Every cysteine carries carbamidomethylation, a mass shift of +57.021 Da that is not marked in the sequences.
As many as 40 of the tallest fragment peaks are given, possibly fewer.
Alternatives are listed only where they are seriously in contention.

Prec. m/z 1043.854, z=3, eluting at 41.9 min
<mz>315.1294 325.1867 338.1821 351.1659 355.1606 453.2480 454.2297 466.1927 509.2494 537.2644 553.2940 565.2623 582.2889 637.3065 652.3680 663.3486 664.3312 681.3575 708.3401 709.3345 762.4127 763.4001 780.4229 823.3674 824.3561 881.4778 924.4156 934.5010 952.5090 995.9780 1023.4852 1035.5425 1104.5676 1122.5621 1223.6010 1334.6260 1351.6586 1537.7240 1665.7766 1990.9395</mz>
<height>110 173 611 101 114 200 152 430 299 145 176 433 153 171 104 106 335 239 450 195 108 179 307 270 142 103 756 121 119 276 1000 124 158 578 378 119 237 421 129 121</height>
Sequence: QPAADVVVTATSPNLQGEQTVVTDAQGNYR
Reliability: 99%
Not ruled out: nothing close
PTMs: none | Chemical formula: C132H213N39O49 | Theoretical neutral mass: 3128.5374 Da | Matched intensity: 87% | Precursor neutral mass: 3128.540 Da | Stretches of unproven order: Q1-V6, T11-L15, G17-Q19, G27-N28, Y29-R30
Assignments:
| m/z | ion |
|---|---|
| 338.1821 | y2 |
| 509.2494 | y4 |
| 637.3065 | y5 |
| 708.3401 | y6 |
| 823.3674 | y7 |
| 924.4156 | y8 |
| 1023.4852 | y9 |
| 1122.5621 | y10 |
| 1223.6010 | y11 |
| 1537.7240 | y14 |
| 1665.7766 | y15 |
| 582.2889 | b6 |
| 681.3575 | b7 |
| 780.4229 | b8 |
| 881.4778 | b9 |
| 952.5090 | b10 |
| 1334.6260 | y12-NH3 |
| 351.1659 | b4-NH3 |
| 466.1927 | b5-NH3 |
| 565.2623 | b6-NH3 |
| 663.3486 | b7-H2O |
| 664.3312 | b7-NH3 |
| 762.4127 | b8-H2O |
| 763.4001 | b8-NH3 |
| 934.5010 | b10-H2O |
| 1035.5425 | b11-H2O |
| 315.1294 | int(QGE) |
| 325.1867 | int(PNL) |
| 355.1606 | int(PAAD) |
| 453.2480 | int(PNLQ) |
| 454.2297 | int(PAADV) |
| 553.2940 | int(PAADVV) |

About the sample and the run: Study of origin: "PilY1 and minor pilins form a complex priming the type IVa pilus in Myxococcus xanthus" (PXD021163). Species sampled: Myxococcus xanthus DK 1622. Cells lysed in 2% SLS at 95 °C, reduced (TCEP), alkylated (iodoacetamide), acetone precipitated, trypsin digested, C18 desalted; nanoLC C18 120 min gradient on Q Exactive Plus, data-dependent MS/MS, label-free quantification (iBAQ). Conditions of this sample: strain: DK1622 derivative. Enzyme: trypsin.